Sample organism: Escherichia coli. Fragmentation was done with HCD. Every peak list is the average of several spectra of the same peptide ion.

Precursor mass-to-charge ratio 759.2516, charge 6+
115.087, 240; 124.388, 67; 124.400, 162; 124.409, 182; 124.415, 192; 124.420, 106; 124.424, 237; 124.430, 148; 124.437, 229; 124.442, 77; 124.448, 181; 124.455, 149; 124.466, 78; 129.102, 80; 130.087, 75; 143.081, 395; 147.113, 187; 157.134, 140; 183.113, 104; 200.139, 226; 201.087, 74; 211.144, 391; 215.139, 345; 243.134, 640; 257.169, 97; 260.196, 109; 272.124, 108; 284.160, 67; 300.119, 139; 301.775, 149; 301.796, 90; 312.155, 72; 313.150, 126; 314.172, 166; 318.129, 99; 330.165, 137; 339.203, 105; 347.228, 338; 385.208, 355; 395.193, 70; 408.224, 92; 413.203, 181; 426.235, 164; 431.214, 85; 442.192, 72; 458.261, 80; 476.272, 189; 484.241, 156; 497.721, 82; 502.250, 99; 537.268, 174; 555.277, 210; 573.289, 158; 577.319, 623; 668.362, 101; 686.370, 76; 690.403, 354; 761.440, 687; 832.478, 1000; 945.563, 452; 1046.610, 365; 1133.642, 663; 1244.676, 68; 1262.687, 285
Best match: EASTIAAILLGSVAGGVLADWHVLVALAAC(cam)ALAYGGAVVAN(deam)IYIPK
Reliability: 0.60
Also possible: nothing close
Identified fragments: y1 at 147.113, b2 at 201.087, b5 at 502.250, b6 at 573.289, y1-H2O at 129.102, y1-NH3 at 130.087, b5-H2O at 484.241, b6-H2O at 555.277